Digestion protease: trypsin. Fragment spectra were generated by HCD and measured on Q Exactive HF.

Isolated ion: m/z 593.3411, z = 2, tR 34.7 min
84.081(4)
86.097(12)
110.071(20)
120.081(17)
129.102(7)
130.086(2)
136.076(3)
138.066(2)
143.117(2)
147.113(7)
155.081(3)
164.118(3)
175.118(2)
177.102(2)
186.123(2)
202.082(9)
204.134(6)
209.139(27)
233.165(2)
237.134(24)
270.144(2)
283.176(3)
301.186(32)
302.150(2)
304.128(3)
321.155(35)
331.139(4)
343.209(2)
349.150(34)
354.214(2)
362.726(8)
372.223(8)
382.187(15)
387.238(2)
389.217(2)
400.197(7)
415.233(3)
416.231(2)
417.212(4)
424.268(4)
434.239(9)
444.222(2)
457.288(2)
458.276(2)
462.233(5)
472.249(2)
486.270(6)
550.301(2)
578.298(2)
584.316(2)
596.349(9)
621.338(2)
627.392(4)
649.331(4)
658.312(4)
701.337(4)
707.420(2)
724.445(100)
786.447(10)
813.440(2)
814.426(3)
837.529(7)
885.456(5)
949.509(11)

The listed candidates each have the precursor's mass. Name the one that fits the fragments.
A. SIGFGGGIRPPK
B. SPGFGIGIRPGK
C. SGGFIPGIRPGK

C, i.e. SGGFIPGIRPGK. Matching b and y ions: 4 for A, 5 for B and 11 for C.

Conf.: 0.99
Interpreted peaks:
724.45 → y7
321.16 → a4
349.15 → b4
301.19 → y3
120.08 → imm. F
86.10 → imm. L/I
434.24 → a5
202.08 → b3
362.73 → y7++
147.11 → y1
129.10 → y1-H2O
837.53 → y8
204.13 → y2
462.23 → b5
84.08 → imm. K-NH3
331.14 → b4-H2O
627.39 → y6
424.27 → PGIR internal
283.18 → y3-H2O
415.23 → GFIP internal
155.08 → PG internal
707.42 → y7-NH3
130.09 → y1-NH3
457.29 → y4
186.12 → y2-H2O
444.22 → b5-H2O
354.21 → y7-NH3++
Another precursor seems to contribute: HVYPGFIAPGK/2 at m/z 593.32, with b2 237.13, y4 372.22, b3 400.20, b6 701.34, y8 786.45, b7 814.43, b8 885.46, y9 949.51